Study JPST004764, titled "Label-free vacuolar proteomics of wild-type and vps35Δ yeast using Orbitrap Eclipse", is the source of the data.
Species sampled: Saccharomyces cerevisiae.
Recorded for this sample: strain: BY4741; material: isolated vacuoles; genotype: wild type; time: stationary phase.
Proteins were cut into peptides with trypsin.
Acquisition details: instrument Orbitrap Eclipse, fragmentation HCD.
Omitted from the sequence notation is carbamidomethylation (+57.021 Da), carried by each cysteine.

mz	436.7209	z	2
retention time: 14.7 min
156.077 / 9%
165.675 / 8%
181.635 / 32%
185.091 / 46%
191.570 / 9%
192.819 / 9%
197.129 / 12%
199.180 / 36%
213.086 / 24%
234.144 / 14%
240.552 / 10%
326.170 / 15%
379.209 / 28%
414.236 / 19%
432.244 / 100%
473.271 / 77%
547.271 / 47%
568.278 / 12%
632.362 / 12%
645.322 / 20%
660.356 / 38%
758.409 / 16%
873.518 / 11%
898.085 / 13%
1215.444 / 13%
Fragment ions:
  234.144 y2 +SK
  432.244 y4 +PT
  547.271 y5 +D
  660.356 y6 +L
  379.209 y7^2+ +P
  213.086 b2 +DP
  326.170 b3 +L
  414.236 y4-18
  185.091 a2
Match: DPLDPTSK - very high
Formula: C37H61N9O15 | Calculated monoisotopic mass: 871.4287 Da | Bonds covered: 5 of 7 | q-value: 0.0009 | Protein: Elongation factor 2 (EFT1, P32324) | Protein positions: 807-814 | Taxon: Saccharomyces cerevisiae | Measured neutral mass: 871.427 Da | Order not fixed by the main ion series: P5-T6, S7-K8